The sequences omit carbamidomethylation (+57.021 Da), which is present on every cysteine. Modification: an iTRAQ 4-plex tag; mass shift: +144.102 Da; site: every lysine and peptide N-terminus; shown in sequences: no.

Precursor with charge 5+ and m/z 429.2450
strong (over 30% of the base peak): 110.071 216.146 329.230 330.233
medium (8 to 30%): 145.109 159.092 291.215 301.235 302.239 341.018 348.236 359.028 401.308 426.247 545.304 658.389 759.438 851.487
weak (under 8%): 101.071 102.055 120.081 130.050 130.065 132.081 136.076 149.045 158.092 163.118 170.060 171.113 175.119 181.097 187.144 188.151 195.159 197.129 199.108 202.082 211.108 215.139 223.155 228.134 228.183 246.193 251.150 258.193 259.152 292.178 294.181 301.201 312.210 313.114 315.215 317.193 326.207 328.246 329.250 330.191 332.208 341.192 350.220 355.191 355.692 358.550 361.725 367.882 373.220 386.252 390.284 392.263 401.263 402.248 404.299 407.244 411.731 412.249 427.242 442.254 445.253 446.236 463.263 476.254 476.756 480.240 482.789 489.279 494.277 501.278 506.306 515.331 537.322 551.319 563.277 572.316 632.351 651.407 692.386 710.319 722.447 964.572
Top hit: KYAAELHLVHWNTK
Chance of being right: 90%
Next best: none
Modifications: only the fixed ones; Mass error: -10.5 ppm; Share of listed intensity explained: 27%; Neutral mass: 2141.189 Da
Assignments:
E immonium 102.055
H immonium 110.071
Y immonium 136.076
intact tag 145.109
W immonium 159.092
y1 291.215
b3^2+ 326.207
HLV internal 350.220
b4^2+ 361.725
b7^3+ 367.882
y2 392.263
b5^2+ 426.247
b6^2+ 482.789
y3-NH3 489.279
y3 506.306
b7^2+ 551.319
b3 651.407
y4 692.386
b4 722.447
b5 851.487
b6 964.572

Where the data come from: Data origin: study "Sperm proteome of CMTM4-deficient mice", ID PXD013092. Derived from Mus musculus. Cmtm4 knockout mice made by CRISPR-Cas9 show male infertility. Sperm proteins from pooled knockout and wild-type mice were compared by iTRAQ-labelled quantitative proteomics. Sample details: material: sperm; itraq mix: Cmtm4 knockout and wild type. Cleaved with trypsin. Which instrument? Q Exactive.